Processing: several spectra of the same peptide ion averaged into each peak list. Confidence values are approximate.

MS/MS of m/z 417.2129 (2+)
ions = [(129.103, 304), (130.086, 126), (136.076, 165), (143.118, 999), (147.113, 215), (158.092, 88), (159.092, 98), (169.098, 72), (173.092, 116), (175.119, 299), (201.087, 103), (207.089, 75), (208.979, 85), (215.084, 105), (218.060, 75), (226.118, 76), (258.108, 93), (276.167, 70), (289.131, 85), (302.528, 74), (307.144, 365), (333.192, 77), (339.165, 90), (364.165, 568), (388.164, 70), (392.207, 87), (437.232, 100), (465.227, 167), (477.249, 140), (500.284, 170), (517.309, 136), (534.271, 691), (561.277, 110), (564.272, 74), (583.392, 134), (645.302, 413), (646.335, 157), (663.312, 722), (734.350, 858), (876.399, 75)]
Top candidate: VAEGLGC[Carbamidomethyl]K [confident, 99%]
Elemental formula: C34H60N10O12S
Monoisotopic mass: 832.4113 Da
Matched intensity: 71%
Bond coverage: 7 of 7
Organism: Escherichia coli
Stretches of unproven order: none
Fragment annotation:
129.10 → y1-H2O
130.09 → y1-NH3
143.12 → a2
147.11 → y1
173.09 → int AE-CO
201.09 → int AE
218.06 → int GC[Carbamidomethyl]
258.11 → int AEG
289.13 → y2-H2O
307.14 → y2
339.17 → b4-H2O
364.17 → y3
388.16 → int GLGC[Carbamidomethyl]
477.25 → y4
534.27 → y5
645.30 → y6-H2O
663.31 → y6
734.35 → y7

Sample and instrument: Sample organism: Escherichia coli. Fragmentation type: HCD.